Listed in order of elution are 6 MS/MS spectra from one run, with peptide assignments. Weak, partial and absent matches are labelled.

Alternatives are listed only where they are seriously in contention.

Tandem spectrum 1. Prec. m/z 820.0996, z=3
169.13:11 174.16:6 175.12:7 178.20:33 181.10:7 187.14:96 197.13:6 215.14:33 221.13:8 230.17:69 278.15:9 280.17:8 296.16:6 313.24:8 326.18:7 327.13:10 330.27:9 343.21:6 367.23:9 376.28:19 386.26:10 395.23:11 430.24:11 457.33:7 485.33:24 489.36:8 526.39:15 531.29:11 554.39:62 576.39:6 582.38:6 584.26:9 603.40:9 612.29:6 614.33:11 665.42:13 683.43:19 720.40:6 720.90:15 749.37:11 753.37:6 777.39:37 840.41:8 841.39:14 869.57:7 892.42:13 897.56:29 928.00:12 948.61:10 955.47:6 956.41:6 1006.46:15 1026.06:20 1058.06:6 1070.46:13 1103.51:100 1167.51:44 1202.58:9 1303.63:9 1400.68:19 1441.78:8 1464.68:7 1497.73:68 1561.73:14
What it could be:
1. TLEPVK(tmt)PPTVPNDYM(ox)TSPAR, probability 0.99
Modifications: a TMT 6/10/11-plex tag on K6 and oxidation on M15
Fragment matches: {"y10-CH4SO": 1103.51, "a2": 187.14, "whole tag": 230.17, "y14-CH4SO": 1497.73, "internal PVK(tmt)": 554.39, "y10": 1167.51, "y7-CH4SO": 777.39, "b2": 215.14, "b6": 897.56, "y17-CH4SO²⁺": 1026.06, "internal EPVK(tmt)": 683.43, "y13-CH4SO": 1400.68, "y9-CH4SO": 1006.46, "y7": 841.39, "y14": 1561.73, "y9": 1070.46, "y8-CH4SO": 892.42, "y6-CH4SO": 614.33, "y4": 430.24, "y5": 531.29, "internal PPTV": 395.23, "internal PND": 327.13, "y11-CH4SO": 1202.58, "y10²⁺": 584.26, "y12-CH4SO": 1303.63, "internal PPT-H2O": 278.15, "y3-NH3": 326.18, "a6": 869.57, "y1": 175.12, "y13": 1464.68, "y17²⁺": 1058.06, "internal PPT": 296.16, "y3": 343.21, "b2-H2O": 197.13, "y8": 956.41}

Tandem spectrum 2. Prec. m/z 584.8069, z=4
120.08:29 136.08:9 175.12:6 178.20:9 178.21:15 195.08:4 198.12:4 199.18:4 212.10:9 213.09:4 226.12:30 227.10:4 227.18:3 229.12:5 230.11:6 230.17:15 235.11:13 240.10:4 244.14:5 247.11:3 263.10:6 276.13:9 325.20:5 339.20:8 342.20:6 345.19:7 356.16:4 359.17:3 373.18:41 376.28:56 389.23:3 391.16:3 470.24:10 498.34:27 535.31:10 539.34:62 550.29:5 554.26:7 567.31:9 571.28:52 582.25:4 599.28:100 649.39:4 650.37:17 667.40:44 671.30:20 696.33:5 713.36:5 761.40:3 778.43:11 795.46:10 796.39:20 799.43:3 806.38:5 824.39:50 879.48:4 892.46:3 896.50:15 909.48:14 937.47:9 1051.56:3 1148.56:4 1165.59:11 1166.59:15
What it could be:
1. RSEPEPQILDFQTQQYK(tmt), probability 0.99
Modifications: a TMT 6/10/11-plex tag on K17
Fragment matches: {"b5": 599.28, "y2": 539.34, "y1": 376.28, "a5": 571.28, "b7": 824.39, "y3": 667.40, "b3": 373.18, "internal PQ": 226.12, "imm F": 120.08, "a7": 796.39, "y3-NH3": 650.37, "b10 isotope": 1166.59, "y5": 896.50, "whole tag": 230.17, "a8": 909.48, "internal DF-CO": 235.11, "b10": 1165.59, "y4-NH3": 778.43, "y4": 795.46, "b4": 470.24, "imm Y": 136.08, "b8": 937.47, "internal PQILD": 567.31, "internal FQ": 276.13, "internal QT-H2O": 212.10, "internal PQI": 339.20, "a3": 345.19, "internal ILD": 342.20, "internal QT": 230.11, "internal DF": 263.10, "b6": 696.33, "internal LD": 229.12, "b7-H2O": 806.38, "b2": 244.14, "b3-NH3": 356.16, "y5-NH3": 879.48, "b10-NH3": 1148.56, "b5-NH3": 582.25, "internal IL-CO": 199.18, "y3-H2O": 649.39, "internal PQ-CO": 198.12, "internal EP": 227.10, "internal DFQ": 391.16, "internal IL": 227.18}

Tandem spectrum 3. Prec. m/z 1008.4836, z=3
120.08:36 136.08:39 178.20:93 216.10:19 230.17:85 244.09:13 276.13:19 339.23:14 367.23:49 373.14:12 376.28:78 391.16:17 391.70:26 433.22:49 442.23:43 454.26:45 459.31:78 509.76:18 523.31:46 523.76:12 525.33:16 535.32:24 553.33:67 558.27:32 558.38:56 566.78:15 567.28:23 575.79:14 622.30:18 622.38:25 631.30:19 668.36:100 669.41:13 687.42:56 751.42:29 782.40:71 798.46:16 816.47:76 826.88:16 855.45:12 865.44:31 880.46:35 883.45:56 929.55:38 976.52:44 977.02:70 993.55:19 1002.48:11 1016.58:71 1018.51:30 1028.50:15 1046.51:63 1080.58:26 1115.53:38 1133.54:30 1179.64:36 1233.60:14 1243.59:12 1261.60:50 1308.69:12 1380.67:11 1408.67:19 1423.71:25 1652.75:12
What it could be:
1. (tmt)-HSVN(deam)NTYSQFQDEYSLEEVM(ox)K(tmt), probability 0.90
2. (tmt)-HSVNN(deam)TYSQFQDEYSLEEVM(ox)K(tmt), probability 0.05
Modifications: a TMT 6/10/11-plex tag on the N-terminus, deamidation on N4, oxidation on M20 and a TMT 6/10/11-plex tag on K21
Fragment matches (top candidate): {"b4": 668.36, "whole tag": 230.17, "y2-CH4SO": 459.31, "y1": 376.28, "y5-CH4SO": 816.47, "b5": 782.40, "y7-CH4SO": 1016.58, "b3": 553.33, "b7": 1046.51, "b6": 883.45, "y3-CH4SO": 558.38, "y4-CH4SO": 687.42, "b9": 1261.60, "b6-H2O²⁺": 433.22, "b1": 367.23, "y2": 523.31, "b2": 454.26, "y6-NH3": 976.52, "b6²⁺": 442.23, "imm Y": 136.08, "y6-CH4SO": 929.55, "b8-H2O": 1115.53, "y8-CH4SO": 1179.64, "imm F": 120.08, "y5": 880.46, "b8-H2O²⁺": 558.27, "b6-H2O": 865.44, "b8": 1133.54, "a7": 1018.51, "y4": 751.42, "b5²⁺": 391.70, "y7": 1080.58, "y10-CH4SO": 1423.71, "y3": 622.38, "b3-H2O": 535.32, "b8²⁺": 567.28, "b10": 1408.67, "b9²⁺": 631.30, "internal NT": 216.10, "y6": 993.55, "internal QF": 276.13, "b9-H2O²⁺": 622.30, "internal FQD": 391.16, "a3": 525.33, "b7-H2O": 1028.50, "a1": 339.23, "a9": 1233.60, "internal QD": 244.09, "b9-H2O": 1243.59, "internal QDE": 373.14, "b7²⁺": 523.76, "a6": 855.45, "y9-CH4SO": 1308.69, "a10": 1380.67, "precursor-H2O³⁺": 1002.48}

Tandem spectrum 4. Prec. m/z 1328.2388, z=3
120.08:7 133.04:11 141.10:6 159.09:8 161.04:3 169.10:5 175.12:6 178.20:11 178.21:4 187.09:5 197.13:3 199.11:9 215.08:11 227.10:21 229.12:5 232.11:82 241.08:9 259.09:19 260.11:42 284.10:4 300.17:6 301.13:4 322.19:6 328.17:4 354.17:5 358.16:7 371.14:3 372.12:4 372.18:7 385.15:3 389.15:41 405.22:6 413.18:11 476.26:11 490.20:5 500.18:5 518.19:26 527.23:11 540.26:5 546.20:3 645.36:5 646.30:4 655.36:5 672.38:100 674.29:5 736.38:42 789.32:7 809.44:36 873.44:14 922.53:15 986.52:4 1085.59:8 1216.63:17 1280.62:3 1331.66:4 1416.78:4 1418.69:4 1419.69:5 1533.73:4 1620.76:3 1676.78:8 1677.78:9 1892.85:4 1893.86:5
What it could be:
1. C(cam)VEELPEWNFDGSSTFQSEGSNSDMYLHPVAM(ox)FR, probability 0.90
Modifications: carbamidomethylation on C1 and oxidation on M32
Fragment matches: {"y6-CH4SO": 672.38, "a2": 232.11, "y6": 736.38, "b2": 260.11, "b3": 389.15, "y7-CH4SO": 809.44, "b4": 518.19, "internal PE": 227.10, "internal EE": 259.09, "y10-CH4SO": 1216.63, "y8-CH4SO": 922.53, "y7": 873.44, "a1": 133.04, "y4-CH4SO": 476.26, "internal PEWN": 527.23, "internal PEW": 413.18, "y15-CH4SO isotope": 1677.78, "internal PE-CO": 199.11, "internal EE-H2O": 241.08, "imm W": 159.09, "y9-CH4SO": 1085.59, "y15-CH4SO": 1676.78, "internal PEWNFD": 789.32, "internal EEL": 372.18, "imm F": 120.08, "internal VEE": 358.16, "y2": 322.19, "y1": 175.12, "y3-CH4SO": 405.22, "y17-CH4SO isotope": 1893.86, "y4": 540.26, "a4": 490.20, "internal EEL-H2O": 354.17, "internal VE": 229.12, "y12-CH4SO isotope": 1419.69, "b4-H2O": 500.18, "internal PEWNF": 674.29, "y11-CH4SO": 1331.66, "internal WN": 301.13, "y12-CH4SO": 1418.69, "y17-CH4SO": 1892.85, "y8": 986.52, "b3-H2O": 371.14, "y10": 1280.62, "internal PV": 197.13}

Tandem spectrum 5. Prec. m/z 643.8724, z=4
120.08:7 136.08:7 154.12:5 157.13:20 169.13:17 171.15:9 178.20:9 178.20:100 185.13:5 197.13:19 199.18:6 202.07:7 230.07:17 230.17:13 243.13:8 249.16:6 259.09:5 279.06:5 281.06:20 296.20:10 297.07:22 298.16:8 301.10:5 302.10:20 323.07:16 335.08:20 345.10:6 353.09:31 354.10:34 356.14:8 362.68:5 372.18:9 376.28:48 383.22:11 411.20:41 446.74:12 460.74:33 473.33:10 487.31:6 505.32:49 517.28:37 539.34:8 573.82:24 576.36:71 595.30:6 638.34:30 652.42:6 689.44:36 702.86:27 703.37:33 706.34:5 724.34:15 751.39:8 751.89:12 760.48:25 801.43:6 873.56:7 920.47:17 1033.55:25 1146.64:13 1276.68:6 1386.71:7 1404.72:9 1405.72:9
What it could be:
1. (tmt)-H(ox)PDEPVLLEEPVVLALAEK(tmt), probability 0.85
2. anything else, probability 0.15
Modifications: a TMT 6/10/11-plex tag on the N-terminus, oxidation on H1 and a TMT 6/10/11-plex tag on K19
Fragment matches: {"y3": 576.36, "y2": 505.32, "y1": 376.28, "b5²⁺": 411.20, "b7²⁺": 517.28, "y4": 689.44, "b6²⁺": 460.74, "b10²⁺ isotope": 703.37, "b9²⁺": 638.34, "b10²⁺": 702.86, "b7": 1033.55, "y5": 760.48, "b8²⁺": 573.82, "internal LA-CO": 157.13, "internal PV": 197.13, "internal PV-CO": 169.13, "b6": 920.47, "b4": 724.34, "whole tag": 230.17, "b8": 1146.64, "b11²⁺ isotope": 751.89, "b1": 383.22, "internal PVV": 296.20, "b10 isotope": 1405.72, "b10": 1404.72, "internal LEE": 372.18, "b11²⁺": 751.39, "internal LE": 243.13, "b3²⁺": 298.16, "internal EEP": 356.14, "y6": 873.56, "b10-H2O": 1386.71, "y2-H2O": 487.31, "b3": 595.30, "internal LA": 185.13, "internal EE": 259.09, "b4-H2O": 706.34, "b4²⁺": 362.68}

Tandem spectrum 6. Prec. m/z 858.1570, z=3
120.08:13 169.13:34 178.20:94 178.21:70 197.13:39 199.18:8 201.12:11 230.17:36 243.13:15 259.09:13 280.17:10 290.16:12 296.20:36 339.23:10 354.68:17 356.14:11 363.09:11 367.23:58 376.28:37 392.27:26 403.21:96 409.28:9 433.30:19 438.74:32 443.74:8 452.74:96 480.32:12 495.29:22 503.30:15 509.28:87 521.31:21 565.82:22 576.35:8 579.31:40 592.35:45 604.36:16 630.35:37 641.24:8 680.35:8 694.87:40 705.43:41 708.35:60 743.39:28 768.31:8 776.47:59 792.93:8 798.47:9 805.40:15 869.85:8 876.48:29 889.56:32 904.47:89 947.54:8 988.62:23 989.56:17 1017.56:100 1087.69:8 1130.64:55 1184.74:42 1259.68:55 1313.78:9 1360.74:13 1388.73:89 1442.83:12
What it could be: no confident match

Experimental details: Source organism: Mus musculus. Digested with trypsin. Acquisition details: instrument Orbitrap Fusion Lumos, fragmentation HCD.